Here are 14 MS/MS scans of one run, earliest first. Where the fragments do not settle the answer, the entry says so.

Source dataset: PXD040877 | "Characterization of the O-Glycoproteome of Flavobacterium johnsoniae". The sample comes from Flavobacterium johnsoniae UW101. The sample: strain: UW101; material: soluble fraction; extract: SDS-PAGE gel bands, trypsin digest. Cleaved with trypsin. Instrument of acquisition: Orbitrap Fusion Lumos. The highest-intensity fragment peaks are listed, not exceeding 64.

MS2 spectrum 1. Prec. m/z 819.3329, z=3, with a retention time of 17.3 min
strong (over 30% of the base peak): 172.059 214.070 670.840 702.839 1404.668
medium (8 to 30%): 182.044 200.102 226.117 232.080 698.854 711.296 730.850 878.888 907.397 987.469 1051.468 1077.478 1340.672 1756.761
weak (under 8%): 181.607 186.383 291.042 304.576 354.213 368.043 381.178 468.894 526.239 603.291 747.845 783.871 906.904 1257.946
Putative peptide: unassigned

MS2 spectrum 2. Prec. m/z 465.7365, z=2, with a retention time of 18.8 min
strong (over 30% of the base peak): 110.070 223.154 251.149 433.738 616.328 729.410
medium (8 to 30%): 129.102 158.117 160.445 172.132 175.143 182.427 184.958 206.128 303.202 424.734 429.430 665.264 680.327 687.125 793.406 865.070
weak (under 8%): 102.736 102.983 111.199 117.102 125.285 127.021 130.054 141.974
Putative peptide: none found

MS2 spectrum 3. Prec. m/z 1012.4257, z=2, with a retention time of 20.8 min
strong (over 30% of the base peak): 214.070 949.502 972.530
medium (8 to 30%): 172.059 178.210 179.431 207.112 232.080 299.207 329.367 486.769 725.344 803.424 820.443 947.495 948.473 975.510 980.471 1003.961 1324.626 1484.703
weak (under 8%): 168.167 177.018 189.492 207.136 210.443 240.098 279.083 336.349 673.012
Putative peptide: no reliable match

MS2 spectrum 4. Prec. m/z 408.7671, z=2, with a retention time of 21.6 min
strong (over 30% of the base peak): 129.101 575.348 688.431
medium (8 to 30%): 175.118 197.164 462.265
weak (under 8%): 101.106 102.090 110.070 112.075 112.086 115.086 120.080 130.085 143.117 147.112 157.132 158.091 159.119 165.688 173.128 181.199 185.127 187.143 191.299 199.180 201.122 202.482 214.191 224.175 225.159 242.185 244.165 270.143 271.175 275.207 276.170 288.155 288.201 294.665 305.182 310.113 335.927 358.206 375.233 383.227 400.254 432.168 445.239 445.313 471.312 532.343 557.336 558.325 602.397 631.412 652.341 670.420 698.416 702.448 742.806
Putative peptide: KIISSIR (high)
Formula: C36H69N11O10 | Precursor error: -4.0 ppm | Bond coverage: 6 of 6 | Protein match: Transcriptional regulator, GntR family (Fjoh_4217, A5FC46)
Annotated peaks: {"y_1 +R": 175.118, "y_2 +I": 288.201, "y_3 +S": 375.233, "y_4 +S": 462.265, "y_5 +I": 575.348, "y_6 +I": 688.431, "b_2 +KI": 242.185, "y_1-NH3": 158.091, "y_2-NH3": 271.175, "y_3-NH3": 358.206, "y_4-NH3": 445.239, "y_5-H2O": 557.336, "y_5-NH3": 558.325, "y_6-H2O": 670.420, "b_2-H2O": 224.175, "b_2-NH3": 225.159, "a_1": 101.106, "a_2": 214.191, "parent-NH3++": 400.254, "internal IS-CO": 173.128, "internal IS": 201.122, "internal ISS-H2O": 270.143, "internal ISS": 288.155, "imm R-NH3": 112.086}

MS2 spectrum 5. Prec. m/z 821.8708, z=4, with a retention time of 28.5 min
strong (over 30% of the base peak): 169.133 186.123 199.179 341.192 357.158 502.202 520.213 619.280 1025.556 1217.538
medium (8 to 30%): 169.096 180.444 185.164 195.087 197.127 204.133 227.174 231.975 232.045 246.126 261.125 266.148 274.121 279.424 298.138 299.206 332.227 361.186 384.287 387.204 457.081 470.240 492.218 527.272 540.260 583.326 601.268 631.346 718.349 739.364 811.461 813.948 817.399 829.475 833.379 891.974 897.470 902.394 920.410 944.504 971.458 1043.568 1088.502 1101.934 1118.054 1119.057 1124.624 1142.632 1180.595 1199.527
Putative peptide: no reliable match

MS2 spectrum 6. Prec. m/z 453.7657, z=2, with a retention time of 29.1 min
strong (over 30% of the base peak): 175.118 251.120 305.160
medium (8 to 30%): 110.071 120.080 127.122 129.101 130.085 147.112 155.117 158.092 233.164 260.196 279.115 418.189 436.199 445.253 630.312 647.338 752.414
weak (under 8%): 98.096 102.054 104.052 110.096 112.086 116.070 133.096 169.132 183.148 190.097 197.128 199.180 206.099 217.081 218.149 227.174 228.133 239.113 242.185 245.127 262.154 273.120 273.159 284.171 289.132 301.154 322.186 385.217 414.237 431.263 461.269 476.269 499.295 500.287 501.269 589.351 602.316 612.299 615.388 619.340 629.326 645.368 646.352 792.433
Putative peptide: LFGDLTIK (very low)
Annotated peaks: {"y_1 +K": 147.112, "y_2 +I": 260.196, "y_5 +DLT": 589.351, "b_6": 647.338, "y_1-H2O": 129.101, "y_1-NH3": 130.085, "y_2-H2O": 242.185, "b_6-H2O": 629.326, "a_2": 233.164, "parent-NH3++": 445.253, "imm F": 120.080}

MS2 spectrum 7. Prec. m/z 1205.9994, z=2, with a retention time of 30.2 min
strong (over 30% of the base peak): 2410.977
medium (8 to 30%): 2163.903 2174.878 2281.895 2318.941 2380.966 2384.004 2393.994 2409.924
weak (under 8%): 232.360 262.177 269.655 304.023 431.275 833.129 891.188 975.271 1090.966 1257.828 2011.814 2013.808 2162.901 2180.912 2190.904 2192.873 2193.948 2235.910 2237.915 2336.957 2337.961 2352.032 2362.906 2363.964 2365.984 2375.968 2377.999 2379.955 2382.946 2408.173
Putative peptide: not identified

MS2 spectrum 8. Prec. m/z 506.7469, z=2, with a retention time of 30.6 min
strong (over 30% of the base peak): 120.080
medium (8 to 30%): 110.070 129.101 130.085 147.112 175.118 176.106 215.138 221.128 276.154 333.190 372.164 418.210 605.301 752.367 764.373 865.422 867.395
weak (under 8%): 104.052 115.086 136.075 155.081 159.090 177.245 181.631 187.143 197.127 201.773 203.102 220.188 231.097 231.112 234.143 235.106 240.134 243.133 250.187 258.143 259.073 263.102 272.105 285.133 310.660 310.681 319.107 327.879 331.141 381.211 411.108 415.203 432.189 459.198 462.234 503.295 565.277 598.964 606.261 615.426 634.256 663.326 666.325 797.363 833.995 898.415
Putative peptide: FTTC[+57.0215]GIWK (fairly high)
Formula: C47H69N11O12S | Precursor error: -5.5 ppm | Bond coverage: 6 of 7 | Protein match: Beta-mannosidase (Fjoh_2713, A5FGD2)
Annotated peaks: {"y_1 +K": 147.112, "y_2 +W": 333.190, "y_4 +GI": 503.295, "y_5 +C[+57.0215]": 663.326, "y_6 +T": 764.373, "y_7 +T": 865.422, "y_1-H2O": 129.101, "y_1-NH3": 130.085, "b_2-H2O": 231.112, "a_2": 221.128, "internal TC[+57.0215]G": 319.107, "internal C[+57.0215]GI": 331.141, "internal TC[+57.0215]GI": 432.189, "imm F": 120.080, "imm W": 159.090}

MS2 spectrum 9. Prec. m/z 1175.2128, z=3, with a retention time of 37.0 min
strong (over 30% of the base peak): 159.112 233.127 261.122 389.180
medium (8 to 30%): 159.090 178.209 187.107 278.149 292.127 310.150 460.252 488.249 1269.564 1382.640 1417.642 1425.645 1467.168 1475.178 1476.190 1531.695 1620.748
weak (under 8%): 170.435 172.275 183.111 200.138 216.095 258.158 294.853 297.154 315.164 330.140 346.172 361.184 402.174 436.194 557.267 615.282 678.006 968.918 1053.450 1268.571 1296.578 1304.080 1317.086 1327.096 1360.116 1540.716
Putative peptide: not identified

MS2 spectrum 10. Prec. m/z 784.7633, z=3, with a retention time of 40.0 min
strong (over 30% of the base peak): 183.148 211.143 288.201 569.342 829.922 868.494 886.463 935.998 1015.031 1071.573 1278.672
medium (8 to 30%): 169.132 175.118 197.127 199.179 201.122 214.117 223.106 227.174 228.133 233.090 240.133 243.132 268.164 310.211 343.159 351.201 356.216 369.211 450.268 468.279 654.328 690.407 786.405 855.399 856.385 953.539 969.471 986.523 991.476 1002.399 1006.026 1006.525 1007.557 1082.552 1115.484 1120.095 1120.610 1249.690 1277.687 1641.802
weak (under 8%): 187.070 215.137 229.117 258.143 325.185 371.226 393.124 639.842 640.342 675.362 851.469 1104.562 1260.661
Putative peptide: unassigned

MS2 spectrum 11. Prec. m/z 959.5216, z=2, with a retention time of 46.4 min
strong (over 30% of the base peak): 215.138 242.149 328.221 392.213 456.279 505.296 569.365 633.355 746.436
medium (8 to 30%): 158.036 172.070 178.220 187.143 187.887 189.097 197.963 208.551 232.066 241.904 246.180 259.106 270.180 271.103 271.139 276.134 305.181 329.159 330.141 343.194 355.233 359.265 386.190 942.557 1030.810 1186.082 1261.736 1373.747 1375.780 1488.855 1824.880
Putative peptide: not identified

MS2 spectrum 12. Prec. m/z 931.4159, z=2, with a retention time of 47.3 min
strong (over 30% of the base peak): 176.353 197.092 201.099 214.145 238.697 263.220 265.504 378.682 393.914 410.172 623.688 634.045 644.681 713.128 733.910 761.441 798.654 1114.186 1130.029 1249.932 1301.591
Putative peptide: unassigned

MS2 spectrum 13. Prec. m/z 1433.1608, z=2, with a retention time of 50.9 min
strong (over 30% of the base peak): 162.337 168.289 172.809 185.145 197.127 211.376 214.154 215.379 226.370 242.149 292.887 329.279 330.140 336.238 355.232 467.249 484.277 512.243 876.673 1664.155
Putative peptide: QILESISEDYEGYDQVEELLHQLD (low)
Annotated peaks: {"y_4": 512.243, "b_2 +QI": 242.149, "b_3 +L": 355.232, "b_4 +E": 484.277, "b_4-NH3": 467.249, "a_2": 214.154}

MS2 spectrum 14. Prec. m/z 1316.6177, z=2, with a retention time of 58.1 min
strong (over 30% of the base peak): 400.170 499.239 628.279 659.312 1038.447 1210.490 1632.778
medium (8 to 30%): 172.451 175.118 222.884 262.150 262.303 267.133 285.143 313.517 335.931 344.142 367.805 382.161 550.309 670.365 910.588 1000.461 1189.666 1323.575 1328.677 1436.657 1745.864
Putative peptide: no peptide assigned